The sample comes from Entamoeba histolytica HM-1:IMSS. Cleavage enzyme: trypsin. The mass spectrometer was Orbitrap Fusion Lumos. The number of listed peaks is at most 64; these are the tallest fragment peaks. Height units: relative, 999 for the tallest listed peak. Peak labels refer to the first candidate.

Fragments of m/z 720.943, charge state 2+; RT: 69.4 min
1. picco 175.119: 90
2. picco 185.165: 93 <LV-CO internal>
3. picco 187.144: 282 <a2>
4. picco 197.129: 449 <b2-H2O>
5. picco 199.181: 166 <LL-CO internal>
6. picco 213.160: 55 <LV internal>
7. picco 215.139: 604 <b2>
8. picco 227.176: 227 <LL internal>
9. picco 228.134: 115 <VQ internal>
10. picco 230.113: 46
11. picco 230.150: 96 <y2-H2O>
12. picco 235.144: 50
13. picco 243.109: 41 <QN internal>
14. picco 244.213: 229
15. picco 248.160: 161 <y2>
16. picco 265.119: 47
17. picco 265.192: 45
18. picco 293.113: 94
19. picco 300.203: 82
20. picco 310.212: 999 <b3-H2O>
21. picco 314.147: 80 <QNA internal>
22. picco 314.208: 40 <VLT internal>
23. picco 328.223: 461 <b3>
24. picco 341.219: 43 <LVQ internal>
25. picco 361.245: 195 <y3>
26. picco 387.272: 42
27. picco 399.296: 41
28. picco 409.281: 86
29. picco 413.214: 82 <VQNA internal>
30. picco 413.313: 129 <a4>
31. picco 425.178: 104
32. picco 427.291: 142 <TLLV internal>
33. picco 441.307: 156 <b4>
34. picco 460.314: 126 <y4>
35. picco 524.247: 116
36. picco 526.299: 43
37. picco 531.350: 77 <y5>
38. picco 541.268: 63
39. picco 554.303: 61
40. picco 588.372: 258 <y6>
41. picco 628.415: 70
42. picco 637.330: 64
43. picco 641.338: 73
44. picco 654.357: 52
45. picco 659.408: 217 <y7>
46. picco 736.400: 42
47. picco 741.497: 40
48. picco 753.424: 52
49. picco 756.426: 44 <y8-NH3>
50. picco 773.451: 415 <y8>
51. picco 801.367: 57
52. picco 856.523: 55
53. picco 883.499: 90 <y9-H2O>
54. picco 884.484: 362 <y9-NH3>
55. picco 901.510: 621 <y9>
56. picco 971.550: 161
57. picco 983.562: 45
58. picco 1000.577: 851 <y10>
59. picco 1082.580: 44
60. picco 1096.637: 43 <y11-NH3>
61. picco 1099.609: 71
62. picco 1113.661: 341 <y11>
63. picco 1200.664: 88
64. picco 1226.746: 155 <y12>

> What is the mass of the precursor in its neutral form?
Applying (m/z − 1.00728) × 2 yields 1439.871 Da.

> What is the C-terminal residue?
K (lysine).

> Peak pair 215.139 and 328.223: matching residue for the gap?
The interval measures 113.084 and matches leucine or isoleucine (L/I), residue mass 113.084.

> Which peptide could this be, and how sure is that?
- ITLLVQNAGAVLTK (confidence 0.99)
Likely interfering peptide: ELTQDDIQLLVR (2+), giving y1 (175.12); y3 (387.27); y5 (628.42); y6 (741.50); y7 (856.52); y8 (971.55); y9 (1099.61); y10 (1200.66)